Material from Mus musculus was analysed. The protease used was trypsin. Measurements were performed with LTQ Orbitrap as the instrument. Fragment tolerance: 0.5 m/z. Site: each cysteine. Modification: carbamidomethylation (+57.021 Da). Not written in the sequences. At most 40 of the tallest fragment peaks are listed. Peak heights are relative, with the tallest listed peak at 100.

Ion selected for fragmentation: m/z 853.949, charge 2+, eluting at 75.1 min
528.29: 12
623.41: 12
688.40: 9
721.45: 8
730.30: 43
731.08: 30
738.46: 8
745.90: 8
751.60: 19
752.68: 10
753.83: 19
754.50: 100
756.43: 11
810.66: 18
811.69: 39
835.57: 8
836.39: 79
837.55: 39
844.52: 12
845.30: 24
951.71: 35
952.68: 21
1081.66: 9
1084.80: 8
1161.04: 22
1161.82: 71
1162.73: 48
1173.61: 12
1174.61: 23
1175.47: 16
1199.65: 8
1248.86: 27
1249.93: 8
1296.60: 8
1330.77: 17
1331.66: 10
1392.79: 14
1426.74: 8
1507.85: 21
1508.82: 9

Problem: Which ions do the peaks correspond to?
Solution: 623.41 is y5 | 751.60 is y6 | 951.71 is y8 | 1161.82 is y10 | 1248.86 is y11 | 1392.79 is y13 | 1507.85 is y14 | 754.50 is y14++ | 756.43 is b8 | 1084.80 is b11 | 1199.65 is b12 | 528.29 is b6-H2O | 738.46 is b8-H2O | 845.30 is precursor-H2O++ | 752.68 is y6 iso1 | 952.68 is y8 iso1 | 1162.73 is y10 iso1 | 1249.93 is y11 iso1 | 1508.82 is y14 iso1

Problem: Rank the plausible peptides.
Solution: AQDGSSPLSLQDLIEK(+6.02), high, 99%